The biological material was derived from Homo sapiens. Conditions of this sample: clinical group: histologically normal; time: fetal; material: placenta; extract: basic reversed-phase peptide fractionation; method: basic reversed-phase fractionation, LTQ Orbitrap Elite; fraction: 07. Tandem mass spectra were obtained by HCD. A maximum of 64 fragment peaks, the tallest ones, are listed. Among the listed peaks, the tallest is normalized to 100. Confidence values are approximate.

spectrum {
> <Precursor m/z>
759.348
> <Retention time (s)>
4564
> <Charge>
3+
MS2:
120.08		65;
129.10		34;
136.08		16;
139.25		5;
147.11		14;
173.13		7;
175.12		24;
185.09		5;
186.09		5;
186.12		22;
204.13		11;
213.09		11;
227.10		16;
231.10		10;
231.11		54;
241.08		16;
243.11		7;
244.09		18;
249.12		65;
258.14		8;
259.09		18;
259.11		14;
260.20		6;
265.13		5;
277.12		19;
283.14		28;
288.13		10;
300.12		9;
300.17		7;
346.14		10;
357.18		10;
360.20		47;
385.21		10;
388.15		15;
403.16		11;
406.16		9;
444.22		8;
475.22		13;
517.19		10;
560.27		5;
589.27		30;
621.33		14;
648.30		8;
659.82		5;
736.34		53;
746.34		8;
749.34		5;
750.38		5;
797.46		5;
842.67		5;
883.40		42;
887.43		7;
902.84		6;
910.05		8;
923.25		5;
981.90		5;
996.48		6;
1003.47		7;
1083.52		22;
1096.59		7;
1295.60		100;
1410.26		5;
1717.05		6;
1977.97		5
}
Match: EFEEFNGKPDSLFFNDGQR
Estimated confidence: very strong
Modifications: none
Chemical formula: C102H142N26O34
Intensity explained: 62%
Bond coverage: 11 of 18
Protein: Anoctamin-6 (ANO6, Q4KMQ2)
Protein's organism: Homo sapiens
Neutral mass: 2275.022 Da
Stretches of unproven order: E1-F2, E4-K8, P9-D10, G17-Q18
Fragment annotation:
120.08,immonium F
175.12,y1
185.09,int. PD-CO
186.12,int. GK
213.09,int. PD
231.10,int. EE-CO
241.08,int. EE-H2O
249.12,a2
259.09,int. EE
259.11,b2-H2O
277.12,b2
300.12,int. PDS
300.17,int. NGK
360.20,y3
388.15,b3-H2O
406.16,b3
475.22,y4
517.19,b4-H2O
560.27,int. PDSLF
589.27,y5
648.30,y11 2+
736.34,y6
883.40,y7
996.48,y8
1083.52,y9
1295.60,y11